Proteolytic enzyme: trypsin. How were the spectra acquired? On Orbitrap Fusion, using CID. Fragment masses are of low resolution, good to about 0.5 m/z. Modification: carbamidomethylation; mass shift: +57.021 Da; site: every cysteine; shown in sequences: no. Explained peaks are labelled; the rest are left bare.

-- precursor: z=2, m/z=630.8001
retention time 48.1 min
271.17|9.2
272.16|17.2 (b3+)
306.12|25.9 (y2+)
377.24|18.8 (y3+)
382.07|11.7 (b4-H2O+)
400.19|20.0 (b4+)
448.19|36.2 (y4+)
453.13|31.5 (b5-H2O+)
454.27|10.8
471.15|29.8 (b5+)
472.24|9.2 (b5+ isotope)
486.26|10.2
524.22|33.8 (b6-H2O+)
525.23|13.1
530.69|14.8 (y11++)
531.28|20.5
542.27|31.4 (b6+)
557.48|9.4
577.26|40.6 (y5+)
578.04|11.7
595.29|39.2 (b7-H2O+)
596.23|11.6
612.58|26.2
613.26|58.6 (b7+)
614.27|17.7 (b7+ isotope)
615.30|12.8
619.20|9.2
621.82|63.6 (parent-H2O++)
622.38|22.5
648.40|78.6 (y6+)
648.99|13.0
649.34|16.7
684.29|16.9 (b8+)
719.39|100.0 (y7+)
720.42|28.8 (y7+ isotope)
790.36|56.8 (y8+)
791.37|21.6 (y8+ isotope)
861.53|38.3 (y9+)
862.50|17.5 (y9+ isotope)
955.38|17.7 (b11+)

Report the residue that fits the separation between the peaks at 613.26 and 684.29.
The observed gap, 71.03, agrees with the residue mass of alanine (A), 71.04.

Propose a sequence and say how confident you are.
EAAQAAAAEAAMR
Confidence: confident
Alternative assignments: none

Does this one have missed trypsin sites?
Count: 0.

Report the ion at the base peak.
The peak at m/z 719.39 is y7+: the last 7 residues (AAEAAMR), charge 1+.